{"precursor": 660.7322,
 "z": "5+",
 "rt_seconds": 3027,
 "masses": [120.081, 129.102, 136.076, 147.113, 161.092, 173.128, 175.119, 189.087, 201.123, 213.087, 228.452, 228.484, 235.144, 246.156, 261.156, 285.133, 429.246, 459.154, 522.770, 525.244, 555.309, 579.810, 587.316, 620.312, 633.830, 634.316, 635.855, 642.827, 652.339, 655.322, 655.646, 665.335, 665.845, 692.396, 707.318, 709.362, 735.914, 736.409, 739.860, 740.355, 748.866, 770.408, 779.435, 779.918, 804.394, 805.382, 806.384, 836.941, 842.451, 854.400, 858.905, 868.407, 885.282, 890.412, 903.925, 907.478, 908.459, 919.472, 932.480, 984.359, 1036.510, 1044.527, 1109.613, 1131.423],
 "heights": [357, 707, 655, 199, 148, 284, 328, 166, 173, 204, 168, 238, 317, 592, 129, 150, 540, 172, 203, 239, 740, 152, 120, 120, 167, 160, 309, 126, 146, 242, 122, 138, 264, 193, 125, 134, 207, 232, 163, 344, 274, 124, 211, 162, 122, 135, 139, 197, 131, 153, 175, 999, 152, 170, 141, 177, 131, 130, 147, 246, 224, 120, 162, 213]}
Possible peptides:
#1 QEKEAEEAAKGLPDMDSSILIHHNGGIPANK, 90%
PTMs: none | Elemental formula: C140H227N41O49S | Calculated monoisotopic mass: 3298.6252 Da | Precursor mass error: -0.2 ppm | Matched intensity: 34% | Backbone bonds with an ion: 13 of 30 | Protein: Macoilin (MACO1, Q8N5G2) | Location: 211-241 | Precursor neutral mass: 3298.625 Da
Interpreted peaks:
y_1-H2O+	129.102
y_1+	147.113
y_2+	261.156
b_5-NH3++	285.133
y_4+	429.246
internal-PDMD	459.154
y_10++	522.770
b_12-NH3++	634.316
y_12++	635.855
b_12++	642.827
y_13++	692.396
y_14++	735.914
y_14++ iso1	736.409
b_14-H2O++	739.860
b_14-NH3++	740.355
b_14++	748.866
y_8+	770.408
y_15++	779.435
b_15-H2O++	805.382
y_16++	836.941
y_9+	907.478
y_10+	1044.527

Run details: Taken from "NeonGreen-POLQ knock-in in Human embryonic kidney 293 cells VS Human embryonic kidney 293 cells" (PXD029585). The origin of the sample is Homo sapiens. The protease here was trypsin. Measured on Orbitrap Exploris 480 (HCD).